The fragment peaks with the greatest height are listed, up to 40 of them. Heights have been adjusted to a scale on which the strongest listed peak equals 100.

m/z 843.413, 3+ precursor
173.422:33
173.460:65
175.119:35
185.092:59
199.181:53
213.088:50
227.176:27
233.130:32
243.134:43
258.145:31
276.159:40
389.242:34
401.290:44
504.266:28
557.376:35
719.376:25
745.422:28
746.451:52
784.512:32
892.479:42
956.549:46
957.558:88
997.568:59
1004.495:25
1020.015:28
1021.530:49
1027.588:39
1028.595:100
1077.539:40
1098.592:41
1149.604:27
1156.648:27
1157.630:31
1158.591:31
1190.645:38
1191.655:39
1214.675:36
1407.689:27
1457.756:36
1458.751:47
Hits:
1) DPYNNIEFKEEKEFLQDLEK (0.99)
Formula: C114H170N26O39 | Explained intensity: 30% | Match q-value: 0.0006 | Taxon: Fusobacterium nucleatum | Precursor neutral mass: 2527.217 Da
Annotation:
173.422:33 = ?
173.460:65 = ?
175.119:35 = ?
185.092:59 = a2
199.181:53 = ?
213.088:50 = b2
227.176:27 = ?
233.130:32 = ?
243.134:43 = ?
258.145:31 = y2-H2O
276.159:40 = y2
389.242:34 = y3
401.290:44 = ?
504.266:28 = y4
557.376:35 = ?
719.376:25 = ?
745.422:28 = y6
746.451:52 = ?
784.512:32 = ?
892.479:42 = y7
956.549:46 = ?
957.558:88 = ?
997.568:59 = ?
1004.495:25 = y8-NH3
1020.015:28 = y16(2+)
1021.530:49 = y8
1027.588:39 = ?
1028.595:100 = ?
1077.539:40 = ?
1098.592:41 = ?
1149.604:27 = y9
1156.648:27 = ?
1157.630:31 = ?
1158.591:31 = y18(2+)
1190.645:38 = ?
1191.655:39 = ?
1214.675:36 = ?
1407.689:27 = y11
1457.756:36 = ?
1458.751:47 = ?

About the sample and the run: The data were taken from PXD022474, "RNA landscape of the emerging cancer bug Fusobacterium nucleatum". Source organism: Fusobacterium nucleatum subsp. nucleatum ATCC 23726. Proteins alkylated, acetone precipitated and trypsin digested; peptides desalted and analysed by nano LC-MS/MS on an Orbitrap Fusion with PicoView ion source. Experimental condition: strain: ATCC 23726. The peptides come from proteins digested with trypsin. Acquisition: HCD on Orbitrap Fusion.